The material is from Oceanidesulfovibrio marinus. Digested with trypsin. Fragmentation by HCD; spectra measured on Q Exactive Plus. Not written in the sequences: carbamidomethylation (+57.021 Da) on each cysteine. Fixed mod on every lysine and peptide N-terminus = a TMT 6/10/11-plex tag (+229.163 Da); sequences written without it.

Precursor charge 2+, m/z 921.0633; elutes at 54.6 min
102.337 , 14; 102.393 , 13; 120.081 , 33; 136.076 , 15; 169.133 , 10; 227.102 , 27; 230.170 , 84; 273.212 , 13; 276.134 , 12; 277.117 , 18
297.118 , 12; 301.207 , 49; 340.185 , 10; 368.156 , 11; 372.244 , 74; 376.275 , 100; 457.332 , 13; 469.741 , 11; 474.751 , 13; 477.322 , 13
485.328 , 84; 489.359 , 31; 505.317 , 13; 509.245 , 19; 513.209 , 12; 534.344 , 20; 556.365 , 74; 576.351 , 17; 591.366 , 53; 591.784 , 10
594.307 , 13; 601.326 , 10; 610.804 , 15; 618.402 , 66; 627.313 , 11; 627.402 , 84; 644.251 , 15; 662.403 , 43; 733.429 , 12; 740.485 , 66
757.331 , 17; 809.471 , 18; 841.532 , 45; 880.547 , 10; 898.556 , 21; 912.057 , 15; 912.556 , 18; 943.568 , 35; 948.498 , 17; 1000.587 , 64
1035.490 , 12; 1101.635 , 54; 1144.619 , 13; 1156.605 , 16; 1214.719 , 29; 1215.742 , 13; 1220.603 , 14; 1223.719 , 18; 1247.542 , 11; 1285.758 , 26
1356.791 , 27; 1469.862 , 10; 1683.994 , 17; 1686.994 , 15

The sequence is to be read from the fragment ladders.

A precursor at m/z 921.0633 with charge 2+ means a neutral mass of 1840.112 Da.

y ladder, read from the C-terminal end, beginning with water plus a proton (19.018):
y1 376.275: +357.257 = K(+229.16)
y2 489.359: +113.084 = L/I
y3 618.402: +129.043 = E
y4 733.429: +115.027 = D
y6 943.568: +210.139 = a mass that would fit L/I + P
y7 1000.587: +57.019 = G
y8 1101.635: +101.048 = T
y9 1214.719: +113.084 = L/I
y10 1285.758: +71.039 = A
y11 1356.791: +71.033 = A
Step from the last y ion to MH+: 484.33 = a mass that would fit R + V, after taking off the terminal +229.16

Reading the b ions from the N-terminus, with a proton (1.007) as the start:
b1 301.207: +300.200 = A with the terminal +229.16
b2 372.244: +71.037 = A
b3 485.328: +113.084 = L/I
b4 556.365: +71.037 = A
b5 627.402: +71.037 = A
b6 740.485: +113.083 = L/I
b7 841.532: +101.047 = T
b8 898.556: +57.024 = G
b? 1223.719: +325.163 = an unread stretch
Whole peptide (MH+, less water) minus the last b ion: 599.39 = an unread stretch

The steps fix AALAALTG[210.139]DELK, where a mass stands for residues that they leave open. L stands for leucine or isoleucine, which have the same mass.

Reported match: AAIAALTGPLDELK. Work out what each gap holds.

The gap of 210.139 is PL, calculated 210.137.
Total: 1840.108 Da calculated, 1840.112 Da from the precursor.

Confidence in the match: 0.99
Interpreted peaks:
tag ion 230.170
a1 273.212
b1 301.207
b2 372.244
y1 376.275
a3 457.332
b3 485.328
y2 489.359
b4 556.365
y3 618.402
b5 627.402
y4 733.429
b6 740.485
b7 841.532
b8-H2O 880.547
b8 898.556
prec-H2O(2+) 912.057
prec-H2O(2+) M+1 912.556
y6 943.568
y7 1000.587
y8 1101.635
y9 1214.719
b11 1223.719
y10 1285.758
y11 1356.791